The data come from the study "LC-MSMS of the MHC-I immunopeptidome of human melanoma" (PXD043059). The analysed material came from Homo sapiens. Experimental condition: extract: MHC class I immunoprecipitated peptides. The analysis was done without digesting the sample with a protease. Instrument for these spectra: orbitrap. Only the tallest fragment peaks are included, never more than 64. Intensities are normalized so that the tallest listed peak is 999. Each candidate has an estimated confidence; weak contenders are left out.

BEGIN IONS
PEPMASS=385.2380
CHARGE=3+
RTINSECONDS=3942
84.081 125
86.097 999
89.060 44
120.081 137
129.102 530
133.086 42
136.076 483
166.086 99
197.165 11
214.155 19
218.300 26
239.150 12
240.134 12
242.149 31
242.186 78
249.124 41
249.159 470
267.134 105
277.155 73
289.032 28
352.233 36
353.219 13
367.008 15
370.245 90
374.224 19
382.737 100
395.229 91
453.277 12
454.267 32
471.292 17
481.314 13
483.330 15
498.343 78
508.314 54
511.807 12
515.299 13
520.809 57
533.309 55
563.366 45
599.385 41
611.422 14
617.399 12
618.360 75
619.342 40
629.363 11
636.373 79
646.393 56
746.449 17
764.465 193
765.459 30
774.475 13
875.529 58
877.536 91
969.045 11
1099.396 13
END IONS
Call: IYIKQIKTF (99%)
Mods: none
Elemental formula: C57H92N12O13
Precursor error: +1.3 ppm
Observed mass: 1152.692 Da
Fragment matches:
  84.081 K-NH3 immonium
  86.097 L/I immonium
  120.081 F immonium
  136.076 Y immonium
  166.086 y1
  214.155 int(QI-CO)
  242.149 int(QI)
  242.186 int(IK)
  249.124 y2-H2O
  249.159 a2
  267.134 y2
  277.155 b2
  370.245 int(IKQ)
  374.224 y6-NH3 2+
  382.737 y6 2+
  395.229 y3
  471.292 int(QIKT)
  483.330 int(IKQI)
  498.343 int(KQIK)
  508.314 y4
  511.807 y8-H2O 2+
  520.809 y8 2+
  533.309 int(YIKQ)
  618.360 y5-H2O
  619.342 y5-NH3
  629.363 b5-NH3
  636.373 y5
  646.393 b5
  746.449 y6-H2O
  764.465 y6